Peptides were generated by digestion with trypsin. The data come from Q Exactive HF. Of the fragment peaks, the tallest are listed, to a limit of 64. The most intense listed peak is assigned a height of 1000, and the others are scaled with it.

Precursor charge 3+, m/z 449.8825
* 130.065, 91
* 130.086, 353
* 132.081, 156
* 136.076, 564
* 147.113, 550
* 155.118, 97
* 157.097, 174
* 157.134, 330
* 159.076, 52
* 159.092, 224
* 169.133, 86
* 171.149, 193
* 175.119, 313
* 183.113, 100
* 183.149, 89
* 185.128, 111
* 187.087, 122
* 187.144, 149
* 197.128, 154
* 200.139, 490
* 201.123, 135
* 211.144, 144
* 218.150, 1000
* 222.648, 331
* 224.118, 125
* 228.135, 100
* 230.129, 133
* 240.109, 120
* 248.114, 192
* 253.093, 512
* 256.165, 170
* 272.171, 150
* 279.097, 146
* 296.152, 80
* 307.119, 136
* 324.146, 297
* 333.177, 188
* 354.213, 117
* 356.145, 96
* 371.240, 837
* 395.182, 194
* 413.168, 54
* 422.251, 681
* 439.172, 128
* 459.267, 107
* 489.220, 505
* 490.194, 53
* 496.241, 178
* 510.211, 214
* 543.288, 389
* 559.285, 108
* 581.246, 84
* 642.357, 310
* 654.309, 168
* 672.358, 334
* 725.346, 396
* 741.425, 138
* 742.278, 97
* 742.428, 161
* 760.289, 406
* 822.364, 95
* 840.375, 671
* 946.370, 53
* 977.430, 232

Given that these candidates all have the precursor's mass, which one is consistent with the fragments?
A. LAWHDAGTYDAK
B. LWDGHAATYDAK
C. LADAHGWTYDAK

Choice A, LAWHDAGTYDAK. The matched b and y ions number 10 for A, 4 for B and 8 for C.

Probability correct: 99%
Peak identities: 218.150 is y2 | 840.375 is y8 | 136.076 is imm(Y) | 147.113 is y1 | 489.220 is y9²⁺ | 200.139 is y2-H2O | 725.346 is y7 | 130.086 is y1-NH3 | 157.134 is a2 | 977.430 is y9 | 159.092 is imm(W) | 510.211 is int(AWHD) | 395.182 is int(AWH) | 333.177 is y3 | 496.241 is y4 | 654.309 is y6 | 201.123 is y2-NH3 | 439.172 is int(WHD) | 240.109 is y4-NH3²⁺ | 185.128 is b2 | 822.364 is y8-H2O